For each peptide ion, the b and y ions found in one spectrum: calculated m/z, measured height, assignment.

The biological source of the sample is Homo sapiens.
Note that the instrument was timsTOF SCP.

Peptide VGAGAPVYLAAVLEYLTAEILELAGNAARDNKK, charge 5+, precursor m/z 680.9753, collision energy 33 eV
356.193 522 b5
487.262 415 y9++
522.781 999 y10++
552.314 625 b7
579.323 912 y11++
643.844 599 y12++
700.386 400 y13++
715.377 446 b8
756.928 425 y14++
821.450 461 y15++
828.461 133 b9
856.968 727 y16++
899.499 343 b10
907.492 456 y17++
970.536 476 b11
1044.554 435 y10
1045.566 461 y19++
1069.604 164 b12
1311.731 400 b14
1399.765 123 y13
1474.794 333 b15

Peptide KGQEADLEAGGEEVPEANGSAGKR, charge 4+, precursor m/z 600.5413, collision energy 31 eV
314.182 357 b3
371.690 939 b7++
436.211 999 b8++
493.754 715 y10++
518.305 218 y5
543.289 384 y11++
575.326 251 y6
629.289 291 b6
689.369 265 y7
742.373 596 b7
760.406 582 y8
764.871 695 y16++
871.416 602 b8
942.453 556 b9
999.474 271 b10
1056.496 324 b11

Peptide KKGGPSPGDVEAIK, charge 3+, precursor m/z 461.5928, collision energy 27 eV
257.197 766 b2
260.197 886 y2
366.200 253 y7++
371.240 753 b4
412.717 846 b9++
414.727 706 y8++
460.277 619 y4
462.251 999 b10++
468.293 699 b5
555.325 539 b6
559.345 353 y5
562.291 426 b12++
618.833 493 b13++
674.372 759 y6
731.393 460 y7
824.426 546 b9
828.446 273 y8

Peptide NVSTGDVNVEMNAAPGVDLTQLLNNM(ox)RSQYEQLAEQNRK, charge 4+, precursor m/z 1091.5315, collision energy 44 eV
402.198 999 b4
459.220 315 b5
558.294 558 y9++
574.247 936 b6
673.315 468 b7
674.358 234 y5
787.358 558 b8
886.427 567 b9
1015.469 936 b10
1146.510 459 b11

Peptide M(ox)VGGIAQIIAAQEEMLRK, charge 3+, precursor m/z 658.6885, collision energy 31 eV
247.111 717 b2
303.214 999 y2
304.133 823 b3
361.154 442 b4
416.298 717 y3
474.238 739 b5
538.282 701 y9++
545.275 701 b6
547.338 884 y4
594.824 618 y10++
651.366 877 y11++
673.334 701 b7
676.381 808 y5
715.395 709 y12++
750.914 862 y13++
786.418 808 b8
805.424 214 y6
807.456 930 y14++
835.967 770 y15++
864.477 770 y16++
914.011 739 y17++
933.482 305 y7
1004.519 686 y8
1075.556 290 y9

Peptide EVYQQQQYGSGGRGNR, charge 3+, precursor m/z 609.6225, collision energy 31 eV
352.183 228 y7++
380.694 306 y8++
392.182 137 b3
462.226 619 y9++
520.240 339 b4
526.255 285 y10++
590.284 740 y11++
654.314 727 y12++
718.343 729 y13++
741.342 158 b13++
799.875 999 y14++
923.444 23 y9
1051.503 103 y10

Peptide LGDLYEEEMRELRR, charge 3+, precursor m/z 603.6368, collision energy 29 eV
222.656 625 y3++
286.140 652 b3
365.228 417 y5++
399.224 366 b4
430.748 275 y6++
444.304 347 y3
495.269 242 y7++
559.790 334 y8++
562.287 215 b5
573.347 135 y4
624.312 409 y9++
705.843 568 y10++
762.385 207 y11++
817.896 326 b13++
819.899 571 y12++
820.372 172 b7
848.410 999 y13++
949.415 135 b8

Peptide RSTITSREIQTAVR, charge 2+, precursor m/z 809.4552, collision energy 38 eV
345.224 237 y3
446.272 999 y4
687.415 896 y6
802.453 556 b7
816.457 340 y7
1059.591 999 y9

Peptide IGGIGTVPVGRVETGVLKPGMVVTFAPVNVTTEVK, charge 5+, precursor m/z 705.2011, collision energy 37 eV
228.134 382 b3
341.218 250 b4
375.224 280 y3
476.271 204 y4
493.779 999 y9++
499.287 367 b6
553.838 424 b12++
577.319 295 y5
598.356 272 b7
668.883 496 b14++
676.388 340 y6
695.409 151 b8
697.394 322 b15++
790.430 197 y7
867.517 121 b18++
889.499 231 y8
986.552 235 y9
1057.589 212 y10
1059.609 250 b22++
1204.657 193 y11

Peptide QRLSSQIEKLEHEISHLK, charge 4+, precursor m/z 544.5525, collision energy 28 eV
363.711 764 y6++
407.233 999 b7++
471.754 118 b8++
484.288 470 y4
485.283 548 b4
496.762 201 y8++
572.315 578 b5
592.343 578 b10++
597.372 558 y5
681.872 441 y11++
700.374 225 b6
725.394 421 b12++
726.414 367 y6
738.414 548 y12++
813.458 333 b7
863.473 59 y7
942.500 98 b8

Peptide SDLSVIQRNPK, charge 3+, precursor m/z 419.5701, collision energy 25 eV
358.208 615 y3
378.230 829 y6++
427.764 730 y7++
471.280 999 y8++
514.310 346 y4
527.822 593 y9++
585.336 582 y10++
642.368 291 y5
755.452 412 y6
854.521 241 y7
941.553 269 y8